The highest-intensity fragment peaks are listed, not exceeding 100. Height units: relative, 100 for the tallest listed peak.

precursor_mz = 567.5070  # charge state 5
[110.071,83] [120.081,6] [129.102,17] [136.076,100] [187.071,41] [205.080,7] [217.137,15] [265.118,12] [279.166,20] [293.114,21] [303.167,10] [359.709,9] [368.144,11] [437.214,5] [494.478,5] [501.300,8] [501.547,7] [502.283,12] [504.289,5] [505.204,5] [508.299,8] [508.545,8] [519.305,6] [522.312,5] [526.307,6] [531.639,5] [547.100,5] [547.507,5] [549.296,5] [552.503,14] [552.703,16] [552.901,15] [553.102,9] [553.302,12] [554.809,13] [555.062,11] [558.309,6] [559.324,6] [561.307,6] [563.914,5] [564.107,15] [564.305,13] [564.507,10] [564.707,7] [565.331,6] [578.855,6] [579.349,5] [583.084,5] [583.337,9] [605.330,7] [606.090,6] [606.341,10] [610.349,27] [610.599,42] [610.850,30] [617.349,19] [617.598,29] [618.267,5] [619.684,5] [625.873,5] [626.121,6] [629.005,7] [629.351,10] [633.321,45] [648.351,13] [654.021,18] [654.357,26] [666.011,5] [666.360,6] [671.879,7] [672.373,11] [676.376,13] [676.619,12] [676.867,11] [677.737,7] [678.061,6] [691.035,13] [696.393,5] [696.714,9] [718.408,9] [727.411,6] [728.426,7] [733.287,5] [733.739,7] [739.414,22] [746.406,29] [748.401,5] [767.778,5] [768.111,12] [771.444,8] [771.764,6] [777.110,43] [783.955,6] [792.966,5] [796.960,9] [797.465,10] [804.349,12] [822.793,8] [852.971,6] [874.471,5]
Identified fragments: 205.080: y(2) +EG, 368.144: y(3) +Y, 505.204: y(4) +H, 804.349: y(7) +ADL, 654.021: y(17)+++, 696.714: y(18)+++ +Q, 502.283: b(4), 633.321: b(5) +M, 746.406: b(6) +L, 874.471: b(7) +Q, 522.312: b(13)+++, 739.414: b(19)+++, 777.110: b(20)+++ +L, 822.793: b(21)+++ +H, 187.071: y(2)-H2O, 217.137: a(2), 605.330: a(5), 718.408: a(6), 563.914: prec-H2O^5, 564.107: prec-NH3^5, 437.214: int(HADL), 110.071: immonium H, 136.076: immonium Y, 564.305: prec-NH3^5 isotope, 564.507: prec-NH3^5 2nd isotope, 564.707: prec-NH3^5 3rd isotope, 654.357: y(17)+++ isotope
Proposed peptide: MIRTMLQGKLHRVKVTHADLHYEG
Confidence: probable, 90%
Could also be: -
Modified residues: none | Formula: C124H205N39O33S2 | Monoisotopic mass: 2832.5003 Da | Mass error: -0.6 ppm | Intensity explained: 44% | Protein's organism: Escherichia coli | Precursor neutral mass: 2832.499 Da | Residues whose order the peaks leave open: M1-T4, G8-V13, K14-H17, A18-D19, E23-G24

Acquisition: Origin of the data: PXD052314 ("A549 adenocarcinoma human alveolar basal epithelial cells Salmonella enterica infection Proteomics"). The study's record names Escherichia coli and Homo sapiens. Experimental condition: strain: A549; material: cells. These peptides were analyzed without prior protease digestion. Spectra from Orbitrap Exploris 480, fragmentation method HCD.